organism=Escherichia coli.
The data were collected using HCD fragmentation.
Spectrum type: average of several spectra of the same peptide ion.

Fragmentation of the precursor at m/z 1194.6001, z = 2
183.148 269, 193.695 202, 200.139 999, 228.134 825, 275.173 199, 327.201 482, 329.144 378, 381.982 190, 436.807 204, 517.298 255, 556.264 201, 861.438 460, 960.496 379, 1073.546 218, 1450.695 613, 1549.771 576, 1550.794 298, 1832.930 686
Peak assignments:
275.173: y2+ +QK
861.438: y7+
960.496: y8+ +V
1450.695: y12+
1549.771: y13+ +V
1832.930: y16+ +PSV
228.134: b2+ +NI
327.201: b3+ +V
556.264: b5+ +ND
200.139: a2+
329.144: internal-VND
1550.794: y13+ isotope
Ranked matches:
1. NIVNDPSVVFDDIVTN[+0.9840]EQIQK (0.85)
Modifications: deamidation on N16
Elemental formula: C104H166N26O38
Protein match: Ribonucleoside-diphosphate reductase 1 subunit beta (nrdB, P69924)
Species: Escherichia coli